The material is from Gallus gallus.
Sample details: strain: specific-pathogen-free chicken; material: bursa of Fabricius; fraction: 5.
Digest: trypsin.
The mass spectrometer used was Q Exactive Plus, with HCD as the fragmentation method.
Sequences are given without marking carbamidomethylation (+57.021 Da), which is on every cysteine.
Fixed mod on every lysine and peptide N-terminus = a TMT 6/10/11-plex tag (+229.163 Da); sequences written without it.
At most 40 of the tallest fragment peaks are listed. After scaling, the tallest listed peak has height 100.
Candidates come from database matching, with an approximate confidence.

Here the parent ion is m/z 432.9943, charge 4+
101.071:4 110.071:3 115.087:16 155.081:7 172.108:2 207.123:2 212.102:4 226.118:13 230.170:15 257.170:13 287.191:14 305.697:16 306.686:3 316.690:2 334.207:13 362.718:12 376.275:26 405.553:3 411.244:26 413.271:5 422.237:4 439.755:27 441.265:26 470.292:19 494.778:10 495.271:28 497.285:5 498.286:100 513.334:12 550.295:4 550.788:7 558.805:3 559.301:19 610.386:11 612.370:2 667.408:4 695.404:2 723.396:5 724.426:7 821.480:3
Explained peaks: 376.275 [y1 +K], 513.334 [y2 +H], 257.170 [y2^2], 610.386 [y3 +P], 305.697 [y3^2], 667.408 [y4 +G], 334.207 [y4^2], 724.426 [y5 +G], 362.718 [y5^2], 821.480 [y6 +P], 411.244 [y6^2], 439.755 [y7^2 +G], 287.191 [b1 +G], 441.265 [b3 +PG], 498.286 [b4 +G], 723.396 [b6 +PQ], 495.271 [y8-NH3^2], 559.301 [y9-NH3^2], 413.271 [a3], 470.292 [a4], 695.404 [a6], 155.081 [int(PG)], 212.102 [int(PGG)], 226.118 [int(PQ)], 101.071 [imm Q], 110.071 [imm H], 230.170 [tag ion]
Proposed peptide: GPGGPQQGPGGPHK (99%)
PTMs: only the fixed ones; Molecular formula: C70[13C]8H123N21[15N]2O21; Precursor mass error: +0.5 ppm; Intensity explained: 87%; Backbone bonds with an ion: 11 of 13; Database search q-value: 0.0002; Protein: Splicing factor proline and glutamine rich (SFPQ, A0A1D5P8I3); Residues the ladder does not order: P2-G3, P5-Q6